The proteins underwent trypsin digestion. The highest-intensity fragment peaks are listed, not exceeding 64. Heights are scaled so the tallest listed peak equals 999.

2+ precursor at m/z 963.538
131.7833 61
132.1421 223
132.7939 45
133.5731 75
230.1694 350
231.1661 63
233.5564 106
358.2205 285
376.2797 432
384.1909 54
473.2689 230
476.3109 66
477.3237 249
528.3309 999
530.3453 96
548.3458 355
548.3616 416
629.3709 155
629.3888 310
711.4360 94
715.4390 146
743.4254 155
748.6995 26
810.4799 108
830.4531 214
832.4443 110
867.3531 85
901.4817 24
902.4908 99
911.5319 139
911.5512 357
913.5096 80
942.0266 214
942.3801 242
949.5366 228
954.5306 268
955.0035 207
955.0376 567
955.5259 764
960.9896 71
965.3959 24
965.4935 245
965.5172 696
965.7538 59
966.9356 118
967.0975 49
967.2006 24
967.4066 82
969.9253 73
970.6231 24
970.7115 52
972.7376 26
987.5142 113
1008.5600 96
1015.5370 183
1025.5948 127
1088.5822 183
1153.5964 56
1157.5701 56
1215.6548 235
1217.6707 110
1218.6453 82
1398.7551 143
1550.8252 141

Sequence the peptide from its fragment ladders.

Given a precursor m/z of 963.538 and a charge of 2+, the neutral mass equals 1925.061 Da.

y series, reading in from the C-terminus, initial value water plus a proton (19.018):
y1 376.2797: +357.2619 = K(+229.16)
y2 477.3237: +101.0440 = T
y3 548.3616: +71.0379 = A
y4 711.4360: +163.0744 = Y
y ion 1025.5948: +314.1588 = a gap, left open
y ion 1398.7551: +373.1603 = a gap, left open
Final y -> MH+: 527.31 = a gap, left open

Take a proton (1.007) as the start and read the b series from the N-terminus:
b ion 528.3309: +527.3236 = a gap, left open
b ion 629.3888: +101.0579 = T
b ion 743.4254: +114.0366 = N
b ion 830.4531: +87.0277 = S
b ion 901.4817: +71.0286 = A
b ion 1015.5370: +114.0553 = N
b ion 1215.6548: +200.1178 = a mass that would fit L/I + S, or T + V

These singly charged ions give only part of the sequence: [527.3236]TNSAN[200.1178]YATK[+229.1629].

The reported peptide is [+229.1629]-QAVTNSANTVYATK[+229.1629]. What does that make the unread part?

[+229.1629]-QAV weighs 527.327, for the gap of 527.3236.
TV weighs 200.116, for the gap of 200.1178.
Peptide mass: 1925.062 Da (calculated).

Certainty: 99%
Fragment matches: y1 (376.2797), y2 (477.3237), y3 (548.3616), y4 (711.4360), y5 (810.4799), y6 (911.5319), y7 (1025.5948), y11 (1398.7551), b3 (528.3309), b4 (629.3888), b5 (743.4254), b6 (830.4531), b7 (901.4817), b8 (1015.5370), b10 (1215.6548), b13 (1550.8252), y3-H2O (530.3453), y7-NH3 (1008.5600), prec-H2O++ (954.5306), prec-NH3++ (955.0376), cleaved tag (230.1694)